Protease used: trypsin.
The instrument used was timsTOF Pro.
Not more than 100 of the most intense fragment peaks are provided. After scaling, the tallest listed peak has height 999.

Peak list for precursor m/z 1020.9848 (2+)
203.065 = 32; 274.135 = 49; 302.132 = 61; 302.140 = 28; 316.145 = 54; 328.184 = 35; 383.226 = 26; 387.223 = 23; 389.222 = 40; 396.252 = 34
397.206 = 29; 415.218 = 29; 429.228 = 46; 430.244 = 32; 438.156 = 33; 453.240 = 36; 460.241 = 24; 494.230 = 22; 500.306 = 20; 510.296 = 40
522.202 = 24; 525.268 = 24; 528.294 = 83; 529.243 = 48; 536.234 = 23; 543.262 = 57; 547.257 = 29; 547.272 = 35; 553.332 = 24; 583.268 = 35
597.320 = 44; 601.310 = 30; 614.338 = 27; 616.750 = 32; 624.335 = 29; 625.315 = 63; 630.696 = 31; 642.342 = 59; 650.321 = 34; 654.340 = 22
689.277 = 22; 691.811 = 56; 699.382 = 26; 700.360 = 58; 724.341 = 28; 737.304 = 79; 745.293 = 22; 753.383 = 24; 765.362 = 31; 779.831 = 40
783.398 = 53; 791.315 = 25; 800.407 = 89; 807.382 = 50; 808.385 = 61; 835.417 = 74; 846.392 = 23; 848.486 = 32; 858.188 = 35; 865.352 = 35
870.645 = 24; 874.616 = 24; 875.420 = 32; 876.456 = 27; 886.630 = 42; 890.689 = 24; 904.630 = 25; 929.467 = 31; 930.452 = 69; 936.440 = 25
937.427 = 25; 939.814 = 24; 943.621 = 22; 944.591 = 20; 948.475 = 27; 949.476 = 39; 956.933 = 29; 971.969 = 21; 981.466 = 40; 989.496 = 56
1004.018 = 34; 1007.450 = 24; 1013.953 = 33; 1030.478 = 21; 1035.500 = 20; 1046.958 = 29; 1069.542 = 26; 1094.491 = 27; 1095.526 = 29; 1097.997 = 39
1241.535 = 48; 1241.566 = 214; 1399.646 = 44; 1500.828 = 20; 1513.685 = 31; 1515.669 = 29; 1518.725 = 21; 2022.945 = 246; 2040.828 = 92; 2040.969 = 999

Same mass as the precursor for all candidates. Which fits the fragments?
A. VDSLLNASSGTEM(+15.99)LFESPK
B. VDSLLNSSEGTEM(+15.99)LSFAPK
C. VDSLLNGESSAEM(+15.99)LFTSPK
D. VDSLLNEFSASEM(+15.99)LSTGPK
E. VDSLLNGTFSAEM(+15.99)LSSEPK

Option E. The number of matched b and y ions is 9 for A, 6 for B, 6 for C, 6 for D and 13 for E.

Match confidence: 0.99
Annotated peaks: 460.241 [y4]; 547.272 [y5]; 807.382 [y7]; 936.440 [y8]; 1094.491 [y10]; 1241.566 [y11]; 1399.646 [y13]; 1513.685 [y14]; 302.132 [b3]; 415.218 [b4]; 528.294 [b5]; 642.342 [b6]; 800.407 [b8]; 691.811 [y13-NH3++]; 397.206 [b4-H2O]; 510.296 [b5-H2O]; 624.335 [b6-H2O]; 625.315 [b6-NH3]; 783.398 [b8-NH3]; 929.467 [b9-H2O]; 930.452 [b9-NH3]; 274.135 [a3]; 387.223 [a4]; 500.306 [a5]; 2040.969 [precursor]